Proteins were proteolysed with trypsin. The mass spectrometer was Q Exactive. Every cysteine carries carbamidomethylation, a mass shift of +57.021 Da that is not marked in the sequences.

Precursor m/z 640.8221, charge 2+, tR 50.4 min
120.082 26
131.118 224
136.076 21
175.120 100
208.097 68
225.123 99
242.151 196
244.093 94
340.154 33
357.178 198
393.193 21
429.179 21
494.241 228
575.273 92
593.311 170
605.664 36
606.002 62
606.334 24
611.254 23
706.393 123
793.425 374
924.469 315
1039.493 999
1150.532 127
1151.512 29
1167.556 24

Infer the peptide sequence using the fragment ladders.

Precursor m/z 640.8221, charge 2+, neutral mass 1279.630 Da.

Starting from water plus a proton (19.018), the y series reads from the C-terminus:
y1 175.120: +156.102 = R
y3 393.193: +218.073 = a gap that fits A + M(+15.99), or M + S (order open)
y4 494.241: +101.048 = T
y5 593.311: +99.070 = V
y6 706.393: +113.082 = L/I
y7 793.425: +87.032 = S
y8 924.469: +131.044 = M
y9 1039.493: +115.024 = D
y10 1167.556: +128.063 = Q
From the final y ion to the full peptide (MH+): 113.08 = L/I

The b ladder begins at 1.007 (a proton) and is read from the N-terminus:
b2 242.151: +241.144 = a gap that fits L/I + Q (order open)
b3 357.178: +115.027 = D

Together the steps give LQDMSLVT{218.073}R, with each open stretch written as its mass. Leu and Ile weigh the same, so both are written L.

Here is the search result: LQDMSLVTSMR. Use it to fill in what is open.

SM accounts for the 218.073 gap (calc. 218.073).
Whole peptide: calculated 1279.626 Da, measured 1279.630.

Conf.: near certain
Ions assigned:
175.120 y1
225.123 b2-17
242.151 b2
244.093 int. QD
340.154 b3-17
357.178 b3
393.193 y3
494.241 y4
575.273 y10-18(2+)
593.311 y5
706.393 y6
793.425 y7
924.469 y8
1039.493 y9
1150.532 y10-17
1167.556 y10